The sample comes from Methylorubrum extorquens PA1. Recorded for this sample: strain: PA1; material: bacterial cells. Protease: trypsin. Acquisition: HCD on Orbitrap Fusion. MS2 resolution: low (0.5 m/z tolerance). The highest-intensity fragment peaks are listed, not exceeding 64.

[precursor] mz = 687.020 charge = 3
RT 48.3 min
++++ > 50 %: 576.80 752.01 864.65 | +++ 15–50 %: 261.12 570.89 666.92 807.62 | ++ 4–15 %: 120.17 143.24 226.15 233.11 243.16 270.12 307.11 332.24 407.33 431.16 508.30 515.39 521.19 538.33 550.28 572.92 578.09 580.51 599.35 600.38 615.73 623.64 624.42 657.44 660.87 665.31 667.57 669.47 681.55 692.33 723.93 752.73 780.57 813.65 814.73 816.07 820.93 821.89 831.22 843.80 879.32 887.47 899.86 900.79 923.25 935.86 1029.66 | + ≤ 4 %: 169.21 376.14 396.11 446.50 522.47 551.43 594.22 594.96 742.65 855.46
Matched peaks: 407.33 y8^2+; 1029.66 y10; 515.39 y10^2+; 572.92 y11^2+; 666.92 y13^2+; 752.01 y15^2+; 816.07 y16^2+; 864.65 y17^2+; 576.80 y17^3+; 600.38 y18^3+; 261.12 b2; 332.24 b3; 570.89 y17-H2O^3+; 243.16 b2-H2O; 233.11 a2; 623.64 y12^2+ or b12^2+; 120.17 immonium F
Shortlist:
* FLAPQGISTDSEAGPKDVAR (high, 99%)
Monoisotopic mass: 2058.0382 Da
Precursor neutral mass: 2058.038 Da
Residues the ladder does not order: F1-L2, G6-I7, S8-T9, S11-E12, A13-R20